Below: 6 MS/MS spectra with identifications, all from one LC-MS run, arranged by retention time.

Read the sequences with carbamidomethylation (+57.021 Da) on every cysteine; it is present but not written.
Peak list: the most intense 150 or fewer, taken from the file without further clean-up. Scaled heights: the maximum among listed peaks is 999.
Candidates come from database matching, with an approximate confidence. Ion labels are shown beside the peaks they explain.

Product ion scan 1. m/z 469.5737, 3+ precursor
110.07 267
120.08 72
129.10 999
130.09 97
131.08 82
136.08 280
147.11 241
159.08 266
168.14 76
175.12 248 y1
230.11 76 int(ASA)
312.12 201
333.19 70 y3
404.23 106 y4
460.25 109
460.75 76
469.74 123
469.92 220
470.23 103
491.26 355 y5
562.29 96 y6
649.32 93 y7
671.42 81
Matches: {"IKDALGCSASASAR": "fairly confident, 90%"}
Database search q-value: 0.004

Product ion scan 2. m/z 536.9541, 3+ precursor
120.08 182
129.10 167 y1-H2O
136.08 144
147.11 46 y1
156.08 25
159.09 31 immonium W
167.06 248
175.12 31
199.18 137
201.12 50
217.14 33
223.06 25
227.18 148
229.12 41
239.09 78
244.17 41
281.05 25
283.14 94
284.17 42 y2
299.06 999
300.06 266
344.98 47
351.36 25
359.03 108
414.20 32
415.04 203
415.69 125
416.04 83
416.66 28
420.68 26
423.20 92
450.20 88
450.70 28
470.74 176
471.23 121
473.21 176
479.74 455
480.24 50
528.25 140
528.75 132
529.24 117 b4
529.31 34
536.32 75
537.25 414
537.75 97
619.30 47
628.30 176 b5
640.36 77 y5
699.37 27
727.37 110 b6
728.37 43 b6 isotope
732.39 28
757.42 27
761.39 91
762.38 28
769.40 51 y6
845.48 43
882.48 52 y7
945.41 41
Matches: {"RQEDVVIEGWLHK": "fairly confident, 90%"}
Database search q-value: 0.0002

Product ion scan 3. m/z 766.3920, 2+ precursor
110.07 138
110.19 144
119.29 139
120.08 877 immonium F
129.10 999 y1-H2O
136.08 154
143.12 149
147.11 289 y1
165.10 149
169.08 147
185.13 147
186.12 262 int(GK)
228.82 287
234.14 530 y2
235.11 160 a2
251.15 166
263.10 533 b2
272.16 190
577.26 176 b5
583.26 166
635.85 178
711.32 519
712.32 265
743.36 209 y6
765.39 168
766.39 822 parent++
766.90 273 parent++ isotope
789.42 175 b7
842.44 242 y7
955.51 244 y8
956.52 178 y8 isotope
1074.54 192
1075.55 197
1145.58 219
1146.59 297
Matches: {"FDEGKLVFNTFSK": "confident, 99%"}
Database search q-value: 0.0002

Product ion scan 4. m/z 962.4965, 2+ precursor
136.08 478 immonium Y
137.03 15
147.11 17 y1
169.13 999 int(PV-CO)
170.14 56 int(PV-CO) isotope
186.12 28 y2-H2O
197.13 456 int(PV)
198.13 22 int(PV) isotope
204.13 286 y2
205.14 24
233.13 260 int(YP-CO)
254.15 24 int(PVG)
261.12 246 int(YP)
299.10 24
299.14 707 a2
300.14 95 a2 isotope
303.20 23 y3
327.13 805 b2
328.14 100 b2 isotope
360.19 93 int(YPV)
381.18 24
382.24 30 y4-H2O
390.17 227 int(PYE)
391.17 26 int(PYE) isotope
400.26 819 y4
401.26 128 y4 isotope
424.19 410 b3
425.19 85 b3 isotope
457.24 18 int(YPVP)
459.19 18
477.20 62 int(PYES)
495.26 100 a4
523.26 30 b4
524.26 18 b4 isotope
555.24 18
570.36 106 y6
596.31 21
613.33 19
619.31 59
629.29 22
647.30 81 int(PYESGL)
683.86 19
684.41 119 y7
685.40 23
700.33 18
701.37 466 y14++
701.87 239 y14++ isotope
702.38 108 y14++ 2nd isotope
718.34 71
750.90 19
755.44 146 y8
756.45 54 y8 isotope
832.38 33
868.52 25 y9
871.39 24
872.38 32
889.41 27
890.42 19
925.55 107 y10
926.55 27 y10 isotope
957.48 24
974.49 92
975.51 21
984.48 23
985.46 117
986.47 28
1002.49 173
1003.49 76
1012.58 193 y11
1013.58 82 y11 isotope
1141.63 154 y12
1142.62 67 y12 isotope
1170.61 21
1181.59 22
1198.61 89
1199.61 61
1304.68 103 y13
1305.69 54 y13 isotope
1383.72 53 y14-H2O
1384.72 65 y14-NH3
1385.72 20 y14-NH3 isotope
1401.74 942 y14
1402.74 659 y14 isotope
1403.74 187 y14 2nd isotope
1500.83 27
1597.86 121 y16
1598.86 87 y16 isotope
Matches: {"YYPVPYESGLANGLPVGK": "confident, 99%"}
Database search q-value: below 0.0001

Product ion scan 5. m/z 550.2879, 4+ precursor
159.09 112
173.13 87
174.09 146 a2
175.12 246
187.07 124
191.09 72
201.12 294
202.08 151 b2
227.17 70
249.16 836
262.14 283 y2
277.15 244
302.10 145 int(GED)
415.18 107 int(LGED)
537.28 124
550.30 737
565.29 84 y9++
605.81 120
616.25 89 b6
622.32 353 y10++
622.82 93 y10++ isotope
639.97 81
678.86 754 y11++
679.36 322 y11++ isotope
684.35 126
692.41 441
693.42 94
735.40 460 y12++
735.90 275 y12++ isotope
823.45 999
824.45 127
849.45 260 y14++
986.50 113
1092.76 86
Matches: {"NSLGEDILLNLRPDEEKDK": "fairly confident, 90%"}
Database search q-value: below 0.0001

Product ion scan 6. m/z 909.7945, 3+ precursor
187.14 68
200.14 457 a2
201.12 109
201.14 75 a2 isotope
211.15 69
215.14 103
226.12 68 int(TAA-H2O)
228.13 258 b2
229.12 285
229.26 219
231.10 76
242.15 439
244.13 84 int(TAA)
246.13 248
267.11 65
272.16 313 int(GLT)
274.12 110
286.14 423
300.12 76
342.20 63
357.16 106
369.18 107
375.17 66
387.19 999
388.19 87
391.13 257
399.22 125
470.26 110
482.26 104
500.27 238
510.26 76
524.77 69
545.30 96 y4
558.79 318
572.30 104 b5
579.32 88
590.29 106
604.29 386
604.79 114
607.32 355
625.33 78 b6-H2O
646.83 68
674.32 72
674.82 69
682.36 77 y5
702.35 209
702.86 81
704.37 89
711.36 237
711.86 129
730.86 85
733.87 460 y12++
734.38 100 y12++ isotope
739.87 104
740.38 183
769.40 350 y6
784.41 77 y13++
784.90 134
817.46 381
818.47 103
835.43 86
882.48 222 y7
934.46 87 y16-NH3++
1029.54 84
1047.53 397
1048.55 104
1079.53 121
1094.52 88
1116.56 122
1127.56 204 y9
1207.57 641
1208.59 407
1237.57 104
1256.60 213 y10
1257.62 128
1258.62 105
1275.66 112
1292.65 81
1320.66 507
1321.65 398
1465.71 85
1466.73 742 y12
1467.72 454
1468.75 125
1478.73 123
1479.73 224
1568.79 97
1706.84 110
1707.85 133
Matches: {"NIDKTAAEFGLTPIENMLSHQLER": "fairly confident, 90%"}
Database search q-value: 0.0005

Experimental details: Taxonomy: Caenorhabditis elegans. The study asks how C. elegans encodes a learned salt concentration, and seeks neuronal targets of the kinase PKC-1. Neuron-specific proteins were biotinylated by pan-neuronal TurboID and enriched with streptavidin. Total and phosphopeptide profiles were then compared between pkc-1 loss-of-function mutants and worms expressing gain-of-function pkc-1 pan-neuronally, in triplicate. Experimental condition: material: whole animals, neuronal proteins labelled by TurboID; genotype: pan-neuronal pkc-1(A160E) gain of function; pan-neuronal TurboID; time: young adult; extract: streptavidin-enriched proteins, total peptides. The digest was prepared with trypsin. Mass spectrometer Q Exactive HF, fragmentation HCD.